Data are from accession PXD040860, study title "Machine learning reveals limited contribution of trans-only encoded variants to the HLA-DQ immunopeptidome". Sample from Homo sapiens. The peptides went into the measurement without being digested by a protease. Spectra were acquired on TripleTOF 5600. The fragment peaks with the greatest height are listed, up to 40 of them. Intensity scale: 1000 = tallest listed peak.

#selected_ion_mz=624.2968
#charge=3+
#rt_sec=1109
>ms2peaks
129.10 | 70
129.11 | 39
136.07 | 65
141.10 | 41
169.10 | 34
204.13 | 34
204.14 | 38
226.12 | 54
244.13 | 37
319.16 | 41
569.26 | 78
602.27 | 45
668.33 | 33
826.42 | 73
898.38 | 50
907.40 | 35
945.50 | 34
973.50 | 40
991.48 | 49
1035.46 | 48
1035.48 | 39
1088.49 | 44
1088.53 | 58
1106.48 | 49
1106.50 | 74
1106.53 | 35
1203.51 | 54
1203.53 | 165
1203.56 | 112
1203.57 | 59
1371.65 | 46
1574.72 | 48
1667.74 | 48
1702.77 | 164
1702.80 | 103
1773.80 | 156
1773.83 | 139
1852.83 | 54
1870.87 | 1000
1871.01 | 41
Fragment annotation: y2 +KG (204.13); y3 +D (319.16); y5 +SY (569.26); y6 +V (668.33); y8 +DD (898.38); y13 (1574.72); y14 +Q (1702.77); y15 +A (1773.80); b2 +PA (169.10); b7 (826.42); b8 +F (973.50); b9 +D (1088.53); b10 +D (1203.56); b10²⁺ (602.27); b14 (1667.74); b12-H2O (1371.65); a2 (141.10); a8 (945.50); parent (1870.87); Imm-Y (136.07)
ID: PAQIREMFDDVSYDKG
Probability: 99%
Mods: none
Chemical formula: C81H123N21O28S
Precursor error: +6.3 ppm
Backbone bonds with an ion: 10 of 15
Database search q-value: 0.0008
Protein: Endoplasmic reticulum aminopeptidase 1 (ERAP1, Q9NZ08)
Residues: 426-441